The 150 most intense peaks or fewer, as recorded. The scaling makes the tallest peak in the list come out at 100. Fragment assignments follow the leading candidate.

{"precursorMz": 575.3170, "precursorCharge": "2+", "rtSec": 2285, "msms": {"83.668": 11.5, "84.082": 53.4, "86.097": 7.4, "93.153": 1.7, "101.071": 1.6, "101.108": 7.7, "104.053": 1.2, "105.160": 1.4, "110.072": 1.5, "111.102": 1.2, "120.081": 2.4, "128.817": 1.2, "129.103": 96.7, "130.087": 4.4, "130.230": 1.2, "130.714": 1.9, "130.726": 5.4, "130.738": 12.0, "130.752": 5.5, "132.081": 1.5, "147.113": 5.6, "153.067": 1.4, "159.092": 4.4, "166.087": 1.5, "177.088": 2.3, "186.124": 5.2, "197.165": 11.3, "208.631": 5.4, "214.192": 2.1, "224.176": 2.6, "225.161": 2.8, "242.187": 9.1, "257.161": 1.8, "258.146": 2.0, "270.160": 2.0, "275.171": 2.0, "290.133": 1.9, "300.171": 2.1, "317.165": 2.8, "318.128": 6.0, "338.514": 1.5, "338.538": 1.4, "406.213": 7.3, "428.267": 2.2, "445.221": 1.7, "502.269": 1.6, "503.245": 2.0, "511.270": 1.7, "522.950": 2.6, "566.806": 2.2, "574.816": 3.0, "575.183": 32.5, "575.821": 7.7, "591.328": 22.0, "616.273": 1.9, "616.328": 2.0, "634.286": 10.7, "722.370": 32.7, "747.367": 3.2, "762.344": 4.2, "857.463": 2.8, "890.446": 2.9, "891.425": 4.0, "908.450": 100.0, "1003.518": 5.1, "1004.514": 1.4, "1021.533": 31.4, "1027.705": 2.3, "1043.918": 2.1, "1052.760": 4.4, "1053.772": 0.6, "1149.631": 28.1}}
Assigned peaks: 84.082 -> imm(K-NH3); 86.097 -> imm(L/I); 101.071 -> imm(Q); 101.108 -> a1; 104.053 -> imm(M); 129.103 -> y1-H2O; 130.087 -> y1-NH3; 147.113 -> y1; 159.092 -> imm(W); 186.124 -> internal GK; 214.192 -> a2; 224.176 -> b2-H2O; 225.161 -> b2-NH3; 242.187 -> b2; 257.161 -> y2-H2O; 258.146 -> y2-NH3; 275.171 -> y2; 290.133 -> internal WM-CO; 300.171 -> internal IW; 317.165 -> internal MGK; 318.128 -> internal WM; 406.213 -> y3; 428.267 -> b3; 445.221 -> internal GKMQ; 502.269 -> b8^2+; 503.245 -> internal WMGK; 511.270 -> y8^2+; 566.806 -> precursor-NH3^2+; 591.328 -> y5; 616.328 -> b5; 722.370 -> y6; 891.425 -> y7-NH3; 908.450 -> y7; 1003.518 -> b8; 1004.514 -> b8 M+1; 1021.533 -> y8; 1149.631 -> precursor
Putative peptide: KIWMGKMQK
Confidence: 99%
Molecular formula: C52H88N14O11S2 | Share of listed intensity explained: 75% | Cleavages seen: 8 of 8 | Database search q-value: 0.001 | Protein: Serpin H1 (SERPINH1, P50454) | Protein's organism: Homo sapiens | Observed mass: 1148.619 Da | Stretches of unproven order: none

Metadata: The sample material stems from Homo sapiens. Tumor homogenized in CHAPS lysis buffer; MHC class I peptides immunoprecipitated with W6/32 antibody beads, dried; nano-LC C18 56-min gradient on Q Exactive HF, data-dependent top-20 MS/MS. The samples were not digested with a protease. Which instrument? Q Exactive HF.